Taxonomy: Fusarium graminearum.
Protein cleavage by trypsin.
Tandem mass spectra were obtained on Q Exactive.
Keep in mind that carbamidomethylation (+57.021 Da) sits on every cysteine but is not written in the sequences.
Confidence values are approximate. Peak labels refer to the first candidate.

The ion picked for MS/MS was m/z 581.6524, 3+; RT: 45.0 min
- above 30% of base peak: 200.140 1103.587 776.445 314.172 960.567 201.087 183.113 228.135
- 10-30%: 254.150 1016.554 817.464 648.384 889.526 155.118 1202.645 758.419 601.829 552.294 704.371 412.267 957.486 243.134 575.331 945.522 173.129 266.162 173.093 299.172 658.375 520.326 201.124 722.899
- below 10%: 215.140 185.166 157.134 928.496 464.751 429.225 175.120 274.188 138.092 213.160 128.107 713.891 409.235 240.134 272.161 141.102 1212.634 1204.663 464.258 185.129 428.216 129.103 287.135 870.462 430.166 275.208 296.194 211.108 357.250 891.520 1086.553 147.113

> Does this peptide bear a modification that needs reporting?
No reportable modification.

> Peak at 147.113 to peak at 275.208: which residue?
Here the gap is 128.095, a match for lysine (K) with its residue mass of 128.095.

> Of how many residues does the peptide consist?
A total of 15 residues.

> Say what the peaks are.
- y1, 147.113
- y2, 275.208
- y3, 412.267
- y4, 575.331
- y5, 704.371
- y6, 817.464
- y6^2, 409.235
- y7, 945.522
- y8, 1016.554
- y9, 1103.587
- y9^2, 552.294
- y10, 1202.645
- y10^2, 601.829
- y11^2, 658.375
- y12^2, 722.899
- y13^2, 758.419
- b2, 228.135
- b3, 299.172
- b4, 428.216
- y1-H2O, 129.103
- y7-NH3, 928.496
- y7-H2O^2, 464.258
- y7-NH3^2, 464.751
- y9-NH3, 1086.553
- y12-H2O^2, 713.891
- b2-NH3, 211.108
- a2, 200.140
- int(LA-CO), 157.134
- int(AE-CO), 173.093
- int(LA), 185.129
- int(LV-CO), 185.166
- int(AE), 201.087
- int(LV), 213.160
- int(EL-CO), 215.140
- int(EL), 243.134
- int(HK), 266.162
- int(SAQ), 287.135
- int(LAE), 314.172
- int(YHK), 429.225

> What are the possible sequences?
NLAELVSAQIEYHKK (0.99)
Apparently also in the isolation window: VTALQQFVVR, 2+, precursor 580.84. Ions: y1 175.120, b2 201.124, b3 272.161, y2 274.188, y4 520.326, y5 648.384, y6 776.445, y7 889.526, y8 960.567